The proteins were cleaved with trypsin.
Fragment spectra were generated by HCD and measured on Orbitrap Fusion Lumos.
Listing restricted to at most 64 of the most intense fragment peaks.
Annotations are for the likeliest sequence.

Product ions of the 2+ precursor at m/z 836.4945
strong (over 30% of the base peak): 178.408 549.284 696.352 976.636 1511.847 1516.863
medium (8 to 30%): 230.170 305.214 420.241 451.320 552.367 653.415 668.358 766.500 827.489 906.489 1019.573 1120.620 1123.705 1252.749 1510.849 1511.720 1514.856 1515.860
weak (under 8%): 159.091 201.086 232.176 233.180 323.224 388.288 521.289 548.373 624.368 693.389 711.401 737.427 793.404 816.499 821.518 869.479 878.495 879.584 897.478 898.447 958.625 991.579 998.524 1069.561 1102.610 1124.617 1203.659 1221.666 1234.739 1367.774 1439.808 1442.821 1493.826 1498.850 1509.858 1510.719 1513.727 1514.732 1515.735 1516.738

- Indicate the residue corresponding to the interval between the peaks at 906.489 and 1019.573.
  The spacing of 113.084 matches leucine or isoleucine (L/I), whose residue mass is 113.084.

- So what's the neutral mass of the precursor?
  By the relation M = (m/z − 1.00728) × 2, M is 1670.974 Da.

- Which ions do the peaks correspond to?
  y1 = 451.320; y2 = 552.367; y3 = 653.415; y4 = 766.500; y5 = 879.584; y6 = 976.636; y7 = 1123.705; y8 = 1252.749; b1 = 420.241; b2 = 549.284; b3 = 696.352; b4 = 793.404; b5 = 906.489; b6 = 1019.573; b7 = 1120.620; b8 = 1221.666; y6-H2O = 958.625; y8-H2O = 1234.739; b7-H2O = 1102.610; b8-H2O = 1203.659; a2 = 521.289; a3 = 668.358; a5 = 878.495; a6 = 991.579; precursor-H2O^2 = 827.489; cleaved tag = 305.214

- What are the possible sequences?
  1) (tmtpro)-DEFPLLTTK(tmtpro) [0.99]

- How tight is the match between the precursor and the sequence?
  Against the calculated m/z of 836.4943, the error is +0.3 ppm.